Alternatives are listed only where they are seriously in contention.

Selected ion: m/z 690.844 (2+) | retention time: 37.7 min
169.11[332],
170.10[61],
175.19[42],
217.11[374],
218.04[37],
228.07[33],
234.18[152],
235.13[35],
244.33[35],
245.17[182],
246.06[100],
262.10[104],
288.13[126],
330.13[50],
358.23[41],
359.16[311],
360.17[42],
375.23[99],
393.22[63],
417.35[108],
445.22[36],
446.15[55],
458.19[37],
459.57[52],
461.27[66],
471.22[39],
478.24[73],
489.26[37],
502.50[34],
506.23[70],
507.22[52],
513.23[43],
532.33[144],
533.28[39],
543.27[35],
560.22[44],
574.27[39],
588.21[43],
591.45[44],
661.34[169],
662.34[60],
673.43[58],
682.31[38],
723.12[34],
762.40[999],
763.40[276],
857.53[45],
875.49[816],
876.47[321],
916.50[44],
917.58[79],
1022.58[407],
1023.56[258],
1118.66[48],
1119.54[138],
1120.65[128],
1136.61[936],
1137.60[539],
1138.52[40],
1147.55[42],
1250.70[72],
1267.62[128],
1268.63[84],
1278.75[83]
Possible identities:
* LMNFLTEDEIR, 0.50
* LMNFLTEDELR, 0.50
These differ only by I and L, which have the same mass.
Measured neutral mass: 1379.673 Da
Peaks accounted for for the first candidate:
  175.19 y1
  217.11 a2
  245.17 b2
  288.13 y2
  359.16 b3
  360.17 b3 M+1
  417.35 y3
  478.24 a4
  489.26 b4-17
  506.23 b4
  532.33 y4
  533.28 y4 M+1
  591.45 a5
  661.34 y5
  662.34 y5 M+1
  762.40 y6
  763.40 y6 M+1
  857.53 y7-18
  875.49 y7
  876.47 y7 M+1
  1022.58 y8
  1023.56 y8 M+1
  1118.66 y9-18
  1119.54 y9-17
  1136.61 y9
  1137.60 y9 M+1
  1250.70 y10-17
  1267.62 y10
  1268.63 y10 M+1

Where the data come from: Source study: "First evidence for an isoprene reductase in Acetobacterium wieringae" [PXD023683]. Sample details: organism: enrichment culture (Acetobacterium wieringae and Comamonas sp.); material: cells; medium: H2/bicarbonate minimal medium; treatment: no isoprene; time: 10 days. Proteolytic enzyme: trypsin. The fragmentation method was HCD, and the measurements were made on Orbitrap Fusion Lumos. Fragment m/z values are accurate only to about 0.5.